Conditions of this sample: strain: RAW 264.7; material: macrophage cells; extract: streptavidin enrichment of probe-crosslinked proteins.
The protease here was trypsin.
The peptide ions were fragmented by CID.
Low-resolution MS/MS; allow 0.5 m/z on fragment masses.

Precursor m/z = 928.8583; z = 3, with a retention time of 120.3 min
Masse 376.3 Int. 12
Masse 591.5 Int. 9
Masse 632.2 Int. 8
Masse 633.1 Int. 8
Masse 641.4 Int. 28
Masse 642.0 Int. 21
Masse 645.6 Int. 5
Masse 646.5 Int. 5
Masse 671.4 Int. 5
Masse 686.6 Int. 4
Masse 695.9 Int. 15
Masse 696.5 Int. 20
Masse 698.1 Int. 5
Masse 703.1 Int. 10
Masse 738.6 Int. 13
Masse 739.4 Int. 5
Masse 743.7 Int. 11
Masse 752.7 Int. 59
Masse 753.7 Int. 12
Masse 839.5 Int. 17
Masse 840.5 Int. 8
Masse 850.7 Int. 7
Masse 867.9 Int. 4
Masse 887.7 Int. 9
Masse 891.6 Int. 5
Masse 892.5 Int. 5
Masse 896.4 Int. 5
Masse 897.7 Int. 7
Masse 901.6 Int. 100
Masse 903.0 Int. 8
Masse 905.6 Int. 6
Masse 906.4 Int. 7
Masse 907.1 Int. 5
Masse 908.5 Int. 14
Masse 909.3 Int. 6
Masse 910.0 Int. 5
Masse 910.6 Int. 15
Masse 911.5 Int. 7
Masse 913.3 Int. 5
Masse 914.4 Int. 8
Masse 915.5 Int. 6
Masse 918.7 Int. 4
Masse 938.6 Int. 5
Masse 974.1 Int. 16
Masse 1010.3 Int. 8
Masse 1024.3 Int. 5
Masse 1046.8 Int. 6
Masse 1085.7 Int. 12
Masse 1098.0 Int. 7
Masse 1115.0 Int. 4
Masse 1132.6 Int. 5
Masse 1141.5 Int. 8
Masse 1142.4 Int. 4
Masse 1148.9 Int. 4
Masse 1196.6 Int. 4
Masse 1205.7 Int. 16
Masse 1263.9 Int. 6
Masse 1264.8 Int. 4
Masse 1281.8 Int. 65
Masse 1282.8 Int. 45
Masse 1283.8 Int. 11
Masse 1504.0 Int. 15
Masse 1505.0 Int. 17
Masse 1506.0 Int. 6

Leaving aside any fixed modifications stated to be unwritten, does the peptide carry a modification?
Yes, modified as follows: a TMT 6/10/11-plex tag on K2, oxidation on M17 and a TMT 6/10/11-plex tag on K20.

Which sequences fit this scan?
{"VK(tmt)DVYVITDQIPVFVTM(ox)SQK(tmt)": "99%"}

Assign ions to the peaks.
y1 +K(tmt)	376.3
y3 +SQ	591.5
y4 +M(ox)	738.6
y5 +T	839.5
y6 +V	938.6
y7 +F	1085.7
y9 +PV	1281.8
y9++	641.4
y10++ +I	698.1
b7	1046.8
b10++ +TDQ	695.9
b11 +I	1504.0
b11++	752.7
b13++ +PV	850.7
b16++ +FVT	1024.3
b18++ +M(ox)S	1141.5
y9-H2O	1263.9
b11-H2O++	743.7
y4 iso1	739.4
y5 iso1	840.5
y9 iso1	1282.8

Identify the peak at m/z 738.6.
m/z 738.6 is assigned as y4, that is, the last 4 residues (MSQK), charge 1+.

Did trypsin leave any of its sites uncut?
The missed-cleavage count is 1, with no cut after K2.

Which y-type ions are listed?
y1, y3, y4, y5, y6, y7, y9 and y10.